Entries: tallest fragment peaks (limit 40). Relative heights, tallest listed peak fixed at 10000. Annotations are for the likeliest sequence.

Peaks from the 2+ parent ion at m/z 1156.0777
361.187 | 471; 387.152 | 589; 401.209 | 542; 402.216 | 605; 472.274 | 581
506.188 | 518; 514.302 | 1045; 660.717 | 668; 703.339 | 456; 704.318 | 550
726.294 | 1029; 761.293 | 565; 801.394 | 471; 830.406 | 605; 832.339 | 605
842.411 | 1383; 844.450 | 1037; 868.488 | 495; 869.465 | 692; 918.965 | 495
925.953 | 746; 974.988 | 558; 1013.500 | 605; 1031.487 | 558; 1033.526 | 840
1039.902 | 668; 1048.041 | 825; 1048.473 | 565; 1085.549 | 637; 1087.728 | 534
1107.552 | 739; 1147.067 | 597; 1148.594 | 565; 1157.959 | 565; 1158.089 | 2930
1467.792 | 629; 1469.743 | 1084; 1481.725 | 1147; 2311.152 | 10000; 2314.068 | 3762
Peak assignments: [(401.209, "y3 +PER"), (514.302, "y4 +L"), (842.411, "y7 +PAC[+57.0215]"), (1481.725, "y13"), (1048.041, "y19²⁺"), (830.406, "b8"), (1031.487, "b10 +NS"), (1469.743, "b14"), (1147.067, "precursor-H2O²⁺"), (2311.152, "precursor")]
Match: TDIGIC[+57.0215]AVNSPEVLPAC[+57.0215]LPER
Probability correct: 0.90
Runners-up: none close
Modified residues: carbamidomethylation on C6 and carbamidomethylation on C17 | Formula: C98H163N27O33S2 | Calculated mass: 2310.1348 Da | Precursor error: +2.6 ppm | Source protein: Plasminogen activator, tissue type (plat, A0A8C9YEA1) | Residues the ladder does not order: T1-D2, I3-V8, N9-S10, P11-L14, P15-C17, P19-R21

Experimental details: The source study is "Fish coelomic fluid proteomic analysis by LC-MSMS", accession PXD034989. The proteins were cleaved with trypsin. Instrument for these spectra: timsTOF Pro.